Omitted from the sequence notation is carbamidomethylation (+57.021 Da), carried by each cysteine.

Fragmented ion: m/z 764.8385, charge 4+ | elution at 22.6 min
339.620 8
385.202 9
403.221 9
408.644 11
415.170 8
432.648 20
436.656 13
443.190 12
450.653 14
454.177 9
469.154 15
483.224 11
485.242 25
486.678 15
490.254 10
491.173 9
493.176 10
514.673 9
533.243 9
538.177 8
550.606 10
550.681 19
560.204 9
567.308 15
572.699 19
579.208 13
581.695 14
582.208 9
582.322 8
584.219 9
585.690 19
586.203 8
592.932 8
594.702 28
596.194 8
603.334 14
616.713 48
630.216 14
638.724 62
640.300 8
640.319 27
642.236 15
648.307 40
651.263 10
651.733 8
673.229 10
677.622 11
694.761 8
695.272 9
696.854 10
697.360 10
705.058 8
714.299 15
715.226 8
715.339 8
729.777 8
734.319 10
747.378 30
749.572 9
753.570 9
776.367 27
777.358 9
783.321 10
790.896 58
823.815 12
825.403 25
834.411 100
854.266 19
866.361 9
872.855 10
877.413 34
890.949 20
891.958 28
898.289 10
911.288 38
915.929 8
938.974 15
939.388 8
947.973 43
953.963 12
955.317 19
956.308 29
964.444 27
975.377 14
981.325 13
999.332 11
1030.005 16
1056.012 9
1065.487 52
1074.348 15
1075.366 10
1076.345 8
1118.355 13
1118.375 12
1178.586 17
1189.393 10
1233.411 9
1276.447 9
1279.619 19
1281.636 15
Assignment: TPQNSADCTYNLSSTLTLTSTQYNSHK with an aluminium ion in place of three protons (+23.958 Da) (unlocalised) - very likely, 90%
Annotated peaks:
  485.242 y4
  533.243 y9^2
  640.319 y11^2
  648.307 y5
  696.854 y12^2
  697.360 y12^2 M+1
  747.378 y13^2
  776.367 y6
  790.896 y14^2
  825.403 y15-H2O^2
  834.411 y15^2
  877.413 y7
  890.949 y16^2
  898.289 b8
  938.974 y17-H2O^2
  947.973 y17^2
  964.444 y8
  981.325 b9-H2O
  999.332 b9
  1065.487 y9
  1178.586 y10
  1276.447 b11
  1279.619 y11

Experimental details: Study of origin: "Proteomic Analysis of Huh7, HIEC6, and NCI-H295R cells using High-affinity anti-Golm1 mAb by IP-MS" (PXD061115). Taxon: Homo sapiens. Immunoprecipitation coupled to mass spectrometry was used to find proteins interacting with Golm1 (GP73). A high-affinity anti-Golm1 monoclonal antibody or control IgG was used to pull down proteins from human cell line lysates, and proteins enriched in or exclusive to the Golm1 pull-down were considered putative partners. The sample: strain: NCI-H295R; treatment: control IgG pull-down; extract: immunoprecipitation. The proteins underwent trypsin digestion. Recorded on Bruker Daltonics timsTOF series.